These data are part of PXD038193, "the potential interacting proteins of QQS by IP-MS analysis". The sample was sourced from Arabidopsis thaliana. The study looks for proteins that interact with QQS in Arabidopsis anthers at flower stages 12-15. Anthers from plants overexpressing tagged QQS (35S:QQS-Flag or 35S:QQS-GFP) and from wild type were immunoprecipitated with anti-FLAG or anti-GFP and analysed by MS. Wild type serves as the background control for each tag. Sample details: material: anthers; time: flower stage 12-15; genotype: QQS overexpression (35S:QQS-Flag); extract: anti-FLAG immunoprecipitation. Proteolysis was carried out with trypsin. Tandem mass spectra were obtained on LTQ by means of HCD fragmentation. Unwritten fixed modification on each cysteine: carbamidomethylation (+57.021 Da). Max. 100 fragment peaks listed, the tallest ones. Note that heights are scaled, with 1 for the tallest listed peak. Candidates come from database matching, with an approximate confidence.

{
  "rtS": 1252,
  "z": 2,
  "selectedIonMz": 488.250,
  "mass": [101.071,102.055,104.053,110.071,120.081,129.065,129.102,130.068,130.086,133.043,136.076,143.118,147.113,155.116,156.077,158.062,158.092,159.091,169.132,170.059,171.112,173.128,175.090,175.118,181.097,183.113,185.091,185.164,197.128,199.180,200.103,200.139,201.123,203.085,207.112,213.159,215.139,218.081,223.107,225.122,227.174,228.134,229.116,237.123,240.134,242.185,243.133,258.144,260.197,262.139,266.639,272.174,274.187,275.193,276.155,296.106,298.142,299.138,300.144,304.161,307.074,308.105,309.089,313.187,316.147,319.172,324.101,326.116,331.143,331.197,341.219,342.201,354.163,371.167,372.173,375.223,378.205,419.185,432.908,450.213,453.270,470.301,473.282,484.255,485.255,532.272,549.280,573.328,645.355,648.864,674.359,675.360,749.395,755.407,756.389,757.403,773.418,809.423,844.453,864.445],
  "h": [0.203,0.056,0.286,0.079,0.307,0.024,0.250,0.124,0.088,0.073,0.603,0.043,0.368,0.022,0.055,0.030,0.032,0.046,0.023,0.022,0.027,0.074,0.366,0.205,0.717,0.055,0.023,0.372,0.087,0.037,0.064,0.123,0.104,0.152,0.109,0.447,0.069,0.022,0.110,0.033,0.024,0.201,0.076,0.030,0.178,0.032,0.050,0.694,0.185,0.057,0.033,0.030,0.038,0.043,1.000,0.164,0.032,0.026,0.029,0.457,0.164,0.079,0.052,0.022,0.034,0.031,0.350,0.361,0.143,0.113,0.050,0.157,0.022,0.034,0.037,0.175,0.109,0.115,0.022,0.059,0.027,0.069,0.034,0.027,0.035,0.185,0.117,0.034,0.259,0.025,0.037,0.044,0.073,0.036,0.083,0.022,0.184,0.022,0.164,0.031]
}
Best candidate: MAQLLDER
Conf.: 99%
Other contenders: none in contention
Modified residues: none | Formula: C40H70N12O14S | Cleavages seen: 7 of 7 | Observed mass: 974.485 Da | Residues whose order the peaks leave open: none
Explained peaks: y2 (304.161), a2 (175.090), immonium M (104.053), y5 (645.355), y1 (175.118), immonium Q (101.071), y4 (532.272), y6 (773.418), y7 (844.453), int(LLD) (342.201), b2 (203.085), b3 (331.143), y3 (419.185), y6-H2O++ (378.205), y6-NH3 (756.389), immonium E (102.055), y6-H2O (755.407), y4++ (266.639), y1-NH3 (158.092), int(AQL) (313.187)